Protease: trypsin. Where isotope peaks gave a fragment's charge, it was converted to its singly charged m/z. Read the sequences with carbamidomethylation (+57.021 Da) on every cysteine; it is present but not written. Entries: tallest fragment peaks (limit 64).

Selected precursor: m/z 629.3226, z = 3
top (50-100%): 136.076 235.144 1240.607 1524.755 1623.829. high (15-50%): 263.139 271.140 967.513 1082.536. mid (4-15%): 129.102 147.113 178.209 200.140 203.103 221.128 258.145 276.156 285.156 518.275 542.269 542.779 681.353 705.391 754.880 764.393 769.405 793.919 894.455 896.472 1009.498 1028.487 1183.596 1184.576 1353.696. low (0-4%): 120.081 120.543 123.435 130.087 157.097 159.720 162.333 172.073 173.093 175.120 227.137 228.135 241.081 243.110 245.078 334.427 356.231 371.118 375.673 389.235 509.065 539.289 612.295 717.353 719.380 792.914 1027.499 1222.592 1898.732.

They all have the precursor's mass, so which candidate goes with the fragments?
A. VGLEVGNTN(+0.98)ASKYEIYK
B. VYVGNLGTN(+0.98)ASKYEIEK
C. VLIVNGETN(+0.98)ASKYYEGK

Final answer: B, VYVGNLGTN(+0.98)ASKYEIEK. b and y ions matched: 2 for A, 14 for B and 1 for C.

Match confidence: 99%
Interpreted peaks: 147.11 = y1+ | 276.16 = y2+ | 389.24 = y3+ | 518.28 = y4+ | 681.35 = y5+ | 896.47 = y7+ | 967.51 = y8+ | 1082.54 = y9+ | 1183.60 = y10+ | 1240.61 = y11+ | 1353.70 = y12+ | 1524.76 = y14+ | 1623.83 = y15+ | 263.14 = b2+ | 129.10 = y1-H2O+ | 130.09 = y1-NH3+ | 258.15 = y2-H2O+ | 1222.59 = y11-H2O+ | 612.30 = y11-NH3++ | 235.14 = a2+ | 157.10 = internal-VG | 172.07 = internal-GN | 200.14 = internal-NL-CO | 228.14 = internal-NL | 271.14 = internal-VGN | 285.16 = internal-GNL | 136.08 = Y immonium